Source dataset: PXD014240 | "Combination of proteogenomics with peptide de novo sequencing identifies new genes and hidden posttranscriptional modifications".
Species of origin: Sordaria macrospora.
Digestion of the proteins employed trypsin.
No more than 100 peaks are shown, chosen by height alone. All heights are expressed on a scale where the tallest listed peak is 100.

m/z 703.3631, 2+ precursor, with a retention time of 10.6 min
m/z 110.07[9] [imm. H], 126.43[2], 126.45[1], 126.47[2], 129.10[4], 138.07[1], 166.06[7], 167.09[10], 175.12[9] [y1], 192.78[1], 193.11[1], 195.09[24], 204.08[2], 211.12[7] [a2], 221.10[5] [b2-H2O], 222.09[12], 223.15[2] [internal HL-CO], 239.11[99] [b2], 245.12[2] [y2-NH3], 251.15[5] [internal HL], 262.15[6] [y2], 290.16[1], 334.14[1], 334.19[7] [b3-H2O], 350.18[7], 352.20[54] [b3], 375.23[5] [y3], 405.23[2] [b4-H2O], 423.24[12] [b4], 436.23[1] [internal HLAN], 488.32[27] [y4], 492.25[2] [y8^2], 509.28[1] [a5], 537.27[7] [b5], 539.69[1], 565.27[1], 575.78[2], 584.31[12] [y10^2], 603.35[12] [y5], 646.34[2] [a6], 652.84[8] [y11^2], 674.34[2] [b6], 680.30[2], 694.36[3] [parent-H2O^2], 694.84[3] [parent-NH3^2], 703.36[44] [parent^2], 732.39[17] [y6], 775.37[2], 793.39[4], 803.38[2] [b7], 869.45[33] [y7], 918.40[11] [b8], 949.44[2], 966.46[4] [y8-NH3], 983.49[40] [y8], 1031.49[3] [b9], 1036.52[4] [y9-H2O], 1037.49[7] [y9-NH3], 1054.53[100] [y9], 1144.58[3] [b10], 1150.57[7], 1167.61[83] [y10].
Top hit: THLANHEDIISR (0.99)
Mods: none; Chemical formula: C59H96N20O20; Calculated mass: 1404.7110 Da; Matched intensity: 87%; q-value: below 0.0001; Precursor neutral mass: 1404.712 Da